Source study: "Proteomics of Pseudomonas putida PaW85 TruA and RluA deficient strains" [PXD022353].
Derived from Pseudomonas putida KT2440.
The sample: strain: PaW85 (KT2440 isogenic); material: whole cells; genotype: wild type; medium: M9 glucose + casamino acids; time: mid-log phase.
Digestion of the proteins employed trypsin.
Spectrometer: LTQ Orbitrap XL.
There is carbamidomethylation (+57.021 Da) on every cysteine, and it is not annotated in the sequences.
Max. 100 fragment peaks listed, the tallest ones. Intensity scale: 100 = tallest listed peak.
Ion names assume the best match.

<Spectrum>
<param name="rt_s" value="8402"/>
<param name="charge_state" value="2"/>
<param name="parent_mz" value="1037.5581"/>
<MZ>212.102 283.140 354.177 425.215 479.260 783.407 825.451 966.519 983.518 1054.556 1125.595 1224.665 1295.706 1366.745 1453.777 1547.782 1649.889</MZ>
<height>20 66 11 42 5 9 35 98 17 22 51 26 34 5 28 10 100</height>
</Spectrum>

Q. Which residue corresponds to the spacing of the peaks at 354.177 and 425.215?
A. Gap of 71.038 observed, consistent with residue mass 71.037 for alanine (A).

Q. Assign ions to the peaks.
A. 212.102 -> int(PN), 283.140 -> int(APN), 354.177 -> b4, 425.215 -> b5, 479.260 -> int(PNAPV), 783.407 -> y7, 825.451 -> y17^2, 966.519 -> y20^2, 983.518 -> y9, 1054.556 -> y10, 1125.595 -> y11, 1224.665 -> y12, 1295.706 -> y13, 1366.745 -> y14, 1453.777 -> y15, 1649.889 -> y17

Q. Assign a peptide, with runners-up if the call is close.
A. AAPNAPVSAAVAASLAQTQAHK (0.99)

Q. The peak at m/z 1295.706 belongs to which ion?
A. The peak at m/z 1295.706 comes from y13, that is, the last 13 residues (AVAASLAQTQAHK), charge 1+.

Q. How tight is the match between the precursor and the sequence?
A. Calculated m/z: 1037.5556; error: +2.4 ppm.

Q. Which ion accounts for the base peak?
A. Peak m/z 1649.889 -> y17: the last 17 residues (PVSAAVAASLAQTQAHK), charge 1+.

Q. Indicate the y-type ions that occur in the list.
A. y7, y9, y10, y11, y12, y13, y14, y15, y17 and y20.